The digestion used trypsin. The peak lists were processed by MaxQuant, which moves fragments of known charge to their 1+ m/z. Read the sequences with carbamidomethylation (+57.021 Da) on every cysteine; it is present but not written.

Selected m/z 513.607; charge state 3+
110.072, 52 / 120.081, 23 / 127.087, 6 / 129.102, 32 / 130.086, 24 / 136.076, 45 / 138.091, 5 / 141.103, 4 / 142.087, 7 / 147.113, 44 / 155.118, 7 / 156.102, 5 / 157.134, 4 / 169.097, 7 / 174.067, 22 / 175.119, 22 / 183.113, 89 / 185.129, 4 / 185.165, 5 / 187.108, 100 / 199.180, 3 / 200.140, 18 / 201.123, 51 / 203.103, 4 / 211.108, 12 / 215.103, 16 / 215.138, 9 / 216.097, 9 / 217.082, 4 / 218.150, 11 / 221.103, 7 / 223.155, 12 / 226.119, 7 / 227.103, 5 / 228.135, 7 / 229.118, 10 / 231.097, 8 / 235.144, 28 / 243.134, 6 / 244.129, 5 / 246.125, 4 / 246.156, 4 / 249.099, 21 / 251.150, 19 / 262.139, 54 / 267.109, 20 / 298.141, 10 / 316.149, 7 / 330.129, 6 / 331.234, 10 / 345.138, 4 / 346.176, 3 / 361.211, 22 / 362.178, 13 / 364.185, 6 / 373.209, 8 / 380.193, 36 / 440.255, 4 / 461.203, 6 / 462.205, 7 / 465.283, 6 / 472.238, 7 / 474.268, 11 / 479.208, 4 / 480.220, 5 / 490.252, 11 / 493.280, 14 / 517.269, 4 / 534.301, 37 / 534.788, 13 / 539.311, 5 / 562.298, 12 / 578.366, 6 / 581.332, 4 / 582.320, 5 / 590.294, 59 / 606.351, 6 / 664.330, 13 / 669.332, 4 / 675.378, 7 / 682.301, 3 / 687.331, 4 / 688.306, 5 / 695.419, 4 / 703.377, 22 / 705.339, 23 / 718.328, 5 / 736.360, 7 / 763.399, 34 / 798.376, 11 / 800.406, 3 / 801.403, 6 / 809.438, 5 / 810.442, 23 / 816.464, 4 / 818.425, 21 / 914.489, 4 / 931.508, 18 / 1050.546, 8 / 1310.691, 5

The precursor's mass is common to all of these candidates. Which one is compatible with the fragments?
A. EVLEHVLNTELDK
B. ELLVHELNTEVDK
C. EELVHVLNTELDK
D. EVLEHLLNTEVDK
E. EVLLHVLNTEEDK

Choice D, EVLEHLLNTEVDK.

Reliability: almost certain, 99%
Peaks accounted for:
590.294	b(5)-H2O
262.139	y(2)
110.072	imm H
201.123	a(2)
147.113	y(1)
380.193	internal LEH
129.102	y(1)-H2O
130.086	y(1)-NH3
705.339	y(6)
703.377	b(6)-H2O
361.211	y(3)
818.425	y(7)
931.508	y(8)
493.280	internal LEHL
534.788	y(9)^2
211.108	b(2)-H2O
490.252	y(4)
229.118	b(2)
1050.546	y(9)-H2O
472.238	y(4)-H2O
801.403	y(7)-NH3
688.306	y(6)-NH3
1310.691	y(11)
244.129	y(2)-H2O
914.489	y(8)-NH3
816.464	b(7)-H2O
687.331	y(6)-H2O
345.138	internal NTE
800.406	y(7)-H2O